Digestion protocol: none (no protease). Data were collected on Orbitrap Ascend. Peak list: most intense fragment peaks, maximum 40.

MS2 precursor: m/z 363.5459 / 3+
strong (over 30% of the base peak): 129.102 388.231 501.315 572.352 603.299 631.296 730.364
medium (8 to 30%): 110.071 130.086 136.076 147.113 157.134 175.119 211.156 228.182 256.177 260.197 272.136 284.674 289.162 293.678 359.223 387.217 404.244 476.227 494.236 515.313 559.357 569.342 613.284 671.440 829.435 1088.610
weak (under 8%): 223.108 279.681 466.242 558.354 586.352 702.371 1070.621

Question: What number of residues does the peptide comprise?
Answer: Length: 9 residues.

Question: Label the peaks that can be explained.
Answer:
110.071: H immonium
129.102: y1-H2O
130.086: y1-NH3
136.076: Y immonium
147.113: y1
260.197: y2
466.242: a4
476.227: b4-H2O
494.236: b4
603.299: a5
613.284: b5-H2O
631.296: b5
702.371: a6
730.364: b6
829.435: b7

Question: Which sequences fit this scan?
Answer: RSYSHVVLK [very strong, 99%]
Likely interfering peptide: RVMKALVNR/3 at m/z 362.89, with y1 175.119, b2 256.177, y2 289.162, b3 387.217, y3 388.231, y4 501.315, b4 515.313, y5 572.352, b5 586.352